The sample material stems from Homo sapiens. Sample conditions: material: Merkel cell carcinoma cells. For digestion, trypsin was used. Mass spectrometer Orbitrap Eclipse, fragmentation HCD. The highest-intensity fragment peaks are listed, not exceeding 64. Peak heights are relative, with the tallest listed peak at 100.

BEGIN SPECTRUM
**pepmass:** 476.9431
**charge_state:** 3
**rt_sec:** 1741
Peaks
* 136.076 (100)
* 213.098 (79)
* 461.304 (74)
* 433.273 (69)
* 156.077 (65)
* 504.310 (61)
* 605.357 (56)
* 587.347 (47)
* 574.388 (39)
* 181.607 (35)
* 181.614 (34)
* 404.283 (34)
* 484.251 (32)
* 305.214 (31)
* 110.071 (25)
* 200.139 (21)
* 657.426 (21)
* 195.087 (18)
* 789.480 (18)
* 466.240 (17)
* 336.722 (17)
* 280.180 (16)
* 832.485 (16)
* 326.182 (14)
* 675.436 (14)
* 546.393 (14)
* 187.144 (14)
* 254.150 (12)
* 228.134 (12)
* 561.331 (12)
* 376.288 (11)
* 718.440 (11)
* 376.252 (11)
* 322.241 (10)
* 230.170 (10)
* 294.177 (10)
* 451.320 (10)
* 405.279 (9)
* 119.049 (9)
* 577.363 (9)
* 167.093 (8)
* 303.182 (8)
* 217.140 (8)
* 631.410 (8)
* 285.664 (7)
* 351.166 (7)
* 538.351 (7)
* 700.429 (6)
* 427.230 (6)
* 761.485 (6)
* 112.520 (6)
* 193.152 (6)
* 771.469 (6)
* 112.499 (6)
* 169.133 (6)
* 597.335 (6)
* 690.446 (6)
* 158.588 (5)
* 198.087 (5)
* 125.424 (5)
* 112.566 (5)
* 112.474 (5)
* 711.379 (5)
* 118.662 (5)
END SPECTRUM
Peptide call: [TMTpro]-QATINIGTIGH
Conf.: 0.99
Competing matches: none close
Modified residues: a TMTpro tag on the N-terminus | Formula: C56[13C]7H106N16[15N]2O19 | Calculated monoisotopic mass: 1427.8057 Da | Precursor error: +1.2 ppm | Backbone bonds with an ion: 10 of 10 | Order not fixed by the main ion series: none
Ions assigned: y2 = 213.098, b1 = 433.273, y1 = 156.077, b2 = 504.310, b3 = 605.357, b3-H2O = 587.347, y5 = 484.251, cleaved tag = 305.214, imm(H) = 110.071, internal-IN-CO = 200.139, y2-H2O = 195.087, y5-H2O = 466.240, b5 = 832.485, y3 = 326.182, internal-IN = 228.134, b4 = 718.440, a1 = 405.279, a3 = 577.363, b4-H2O = 700.429, y4 = 427.230, y6 = 597.335, a4 = 690.446, y7 = 711.379